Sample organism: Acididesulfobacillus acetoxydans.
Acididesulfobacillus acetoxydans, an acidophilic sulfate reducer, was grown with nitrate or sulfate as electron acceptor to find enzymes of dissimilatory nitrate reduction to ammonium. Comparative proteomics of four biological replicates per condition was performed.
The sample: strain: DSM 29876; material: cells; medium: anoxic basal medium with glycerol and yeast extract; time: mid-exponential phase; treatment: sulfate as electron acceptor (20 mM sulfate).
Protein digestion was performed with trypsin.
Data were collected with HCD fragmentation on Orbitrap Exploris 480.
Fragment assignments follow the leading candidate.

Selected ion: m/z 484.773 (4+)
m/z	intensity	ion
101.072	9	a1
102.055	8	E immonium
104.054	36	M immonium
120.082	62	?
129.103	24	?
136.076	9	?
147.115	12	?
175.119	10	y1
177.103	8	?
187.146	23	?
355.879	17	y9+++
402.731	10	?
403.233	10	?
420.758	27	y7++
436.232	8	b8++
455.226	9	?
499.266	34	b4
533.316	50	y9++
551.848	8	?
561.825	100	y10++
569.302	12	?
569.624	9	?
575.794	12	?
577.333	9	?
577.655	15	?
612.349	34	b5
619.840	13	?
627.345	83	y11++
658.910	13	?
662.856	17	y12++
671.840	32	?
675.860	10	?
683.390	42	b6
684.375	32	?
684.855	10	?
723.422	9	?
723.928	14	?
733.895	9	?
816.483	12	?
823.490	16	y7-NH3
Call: QRVDLAMGPQPERLLGR - 90%
Calculated monoisotopic mass: 1935.0472 Da | Explained intensity: 56% | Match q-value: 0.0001 | Source protein: 4-hydroxybenzoate decarboxylase subunit C (DEACI_2493, A0A8S0WPC2) | Observed mass: 1935.063 Da | Stretches of unproven order: Q1-D4, P9-Q10, P11-G16